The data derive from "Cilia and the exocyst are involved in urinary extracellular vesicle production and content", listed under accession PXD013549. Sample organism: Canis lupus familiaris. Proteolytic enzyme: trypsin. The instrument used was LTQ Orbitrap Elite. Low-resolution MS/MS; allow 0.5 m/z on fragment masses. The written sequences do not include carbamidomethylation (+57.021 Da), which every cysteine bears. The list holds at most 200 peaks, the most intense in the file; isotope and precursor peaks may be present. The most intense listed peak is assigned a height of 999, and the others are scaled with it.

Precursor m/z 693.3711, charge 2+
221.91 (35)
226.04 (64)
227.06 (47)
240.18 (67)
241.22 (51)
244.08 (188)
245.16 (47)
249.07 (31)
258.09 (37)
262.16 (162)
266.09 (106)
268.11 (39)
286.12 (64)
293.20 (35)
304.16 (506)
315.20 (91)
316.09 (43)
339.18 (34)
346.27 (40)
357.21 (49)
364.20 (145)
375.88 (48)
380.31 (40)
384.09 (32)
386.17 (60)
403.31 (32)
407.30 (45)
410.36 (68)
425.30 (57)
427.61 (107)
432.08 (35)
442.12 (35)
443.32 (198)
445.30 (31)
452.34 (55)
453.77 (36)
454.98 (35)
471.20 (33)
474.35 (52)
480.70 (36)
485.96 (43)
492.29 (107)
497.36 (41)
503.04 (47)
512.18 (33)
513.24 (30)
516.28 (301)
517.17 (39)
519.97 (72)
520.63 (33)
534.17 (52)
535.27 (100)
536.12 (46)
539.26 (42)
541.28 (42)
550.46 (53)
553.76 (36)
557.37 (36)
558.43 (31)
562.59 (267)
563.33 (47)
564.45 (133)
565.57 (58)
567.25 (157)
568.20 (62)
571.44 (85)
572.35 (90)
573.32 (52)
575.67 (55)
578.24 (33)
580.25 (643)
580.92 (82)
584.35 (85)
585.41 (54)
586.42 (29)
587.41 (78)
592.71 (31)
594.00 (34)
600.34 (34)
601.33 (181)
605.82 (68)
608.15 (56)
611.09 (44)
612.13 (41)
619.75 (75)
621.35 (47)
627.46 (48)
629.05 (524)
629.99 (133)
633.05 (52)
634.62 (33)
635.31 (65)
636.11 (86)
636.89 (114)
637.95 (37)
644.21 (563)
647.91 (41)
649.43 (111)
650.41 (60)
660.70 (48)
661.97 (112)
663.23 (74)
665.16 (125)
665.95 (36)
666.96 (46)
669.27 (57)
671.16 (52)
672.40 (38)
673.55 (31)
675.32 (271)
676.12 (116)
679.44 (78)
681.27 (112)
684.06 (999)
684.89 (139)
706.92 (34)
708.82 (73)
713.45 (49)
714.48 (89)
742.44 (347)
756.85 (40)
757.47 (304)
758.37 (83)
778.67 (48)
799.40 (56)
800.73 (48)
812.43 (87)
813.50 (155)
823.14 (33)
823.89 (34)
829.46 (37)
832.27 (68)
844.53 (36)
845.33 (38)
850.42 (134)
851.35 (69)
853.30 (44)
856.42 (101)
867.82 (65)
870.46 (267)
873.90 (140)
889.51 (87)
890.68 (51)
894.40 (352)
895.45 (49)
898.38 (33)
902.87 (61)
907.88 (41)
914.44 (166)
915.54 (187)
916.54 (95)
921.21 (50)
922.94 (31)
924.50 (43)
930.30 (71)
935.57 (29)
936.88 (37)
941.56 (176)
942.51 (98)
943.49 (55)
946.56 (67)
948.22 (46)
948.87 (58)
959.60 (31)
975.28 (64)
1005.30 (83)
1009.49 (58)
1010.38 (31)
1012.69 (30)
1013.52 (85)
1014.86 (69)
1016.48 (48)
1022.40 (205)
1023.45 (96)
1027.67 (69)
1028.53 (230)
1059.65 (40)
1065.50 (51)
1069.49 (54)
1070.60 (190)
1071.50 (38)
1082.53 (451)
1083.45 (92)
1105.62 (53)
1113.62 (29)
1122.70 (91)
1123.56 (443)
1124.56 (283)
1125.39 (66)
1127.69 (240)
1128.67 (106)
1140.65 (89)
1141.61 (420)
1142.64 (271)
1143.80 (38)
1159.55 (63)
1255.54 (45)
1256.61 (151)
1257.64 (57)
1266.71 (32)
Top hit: ILHQHLGAPDER
Conf.: 99%
Modified residues: none | Molecular formula: C60H96N20O18 | Monoisotopic mass: 1384.7211 Da | Error: +4.7 ppm | Share of listed intensity explained: 31% | Organism: Canis lupus | Residues the ladder does not order: P9-D10, E11-R12
Assignments: y2 at 304.16, y4 at 516.28, y6 at 644.21, y7 at 757.47, y8 at 894.40, y9 at 1022.40, y10 at 1159.55, y10²⁺ at 580.25, y11²⁺ at 636.89, b3 at 364.20, b4 at 492.29, b6 at 742.44, b7 at 799.40, b8 at 870.46, b10 at 1082.53, y2-H2O at 286.12, b3-H2O at 346.27, b10-NH3 at 1065.50, a5 at 601.33, precursor-H2O²⁺ at 684.06, y4 isotope at 517.17, y7 isotope at 758.37, y8 isotope at 895.45, y9 isotope at 1023.45, b10 isotope at 1083.45